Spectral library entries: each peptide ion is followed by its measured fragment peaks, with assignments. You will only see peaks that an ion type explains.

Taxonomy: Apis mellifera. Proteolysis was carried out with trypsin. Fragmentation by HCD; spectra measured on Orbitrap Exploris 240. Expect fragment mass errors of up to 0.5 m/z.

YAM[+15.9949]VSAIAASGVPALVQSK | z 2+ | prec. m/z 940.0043
147.17	13	y1
234.23	15	y2
235.22	20	b2
344.19	15	y3-H2O
345.24	18	y3-NH3
362.26	25	y3
382.21	48	b3
383.22	13	b3 iso1
453.33	19	a4
461.28	30	y4
481.30	11	b4
568.31	13	b5
574.41	16	y5
742.50	100	y7
743.45	21	y7 iso1
898.63	17	y9
985.62	11	y10
1056.65	15	y11
1127.68	21	y12
1128.76	11	y12 iso1
1311.84	11	y14
Posterior probability: 0.99

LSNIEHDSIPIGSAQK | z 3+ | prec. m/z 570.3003
147.19	62	y1
173.17	46	a2
183.18	100	b2-H2O
257.20	28	y2-H2O
275.26	25	y2
315.20	22	b3
346.24	20	y3
405.23	18	b7++
433.26	20	y4
490.32	88	y5
491.33	29	y5 iso1
603.49	45	y6
700.47	99	y7
701.51	54	y7 iso1
809.40	20	b7
896.49	60	b8
897.50	20	b8 iso1
Posterior probability: 0.99

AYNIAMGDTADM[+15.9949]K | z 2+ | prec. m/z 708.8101
129.21	13	y1-H2O
136.18	69	Y immonium
147.24	13	y1
207.17	100	a2
235.19	73	b2
276.20	7	y2-H2O
277.19	9	y2-NH3
294.26	37	y2
321.23	7	a3
349.21	78	b3
391.25	12	y3-H2O
409.25	15	y3
434.32	11	a4
462.28	12	b4
480.29	11	y4
581.31	13	y5
753.40	15	y7
884.47	9	y8
955.48	12	y9
Posterior probability: 0.99

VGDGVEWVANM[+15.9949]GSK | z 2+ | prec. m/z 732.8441
129.14	100	a2
147.11	71	y1
157.17	62	b2
159.19	57	W immonium
244.17	41	a3
272.18	65	b3
291.27	25	y3
329.20	96	b4
400.30	76	a5
428.24	31	b5
438.26	39	y4
552.29	40	y5
623.31	90	y6
624.33	35	y6 iso1
722.37	60	y7
723.38	30	y7 iso1
908.59	62	y8
1037.56	53	y9
Posterior probability: 0.99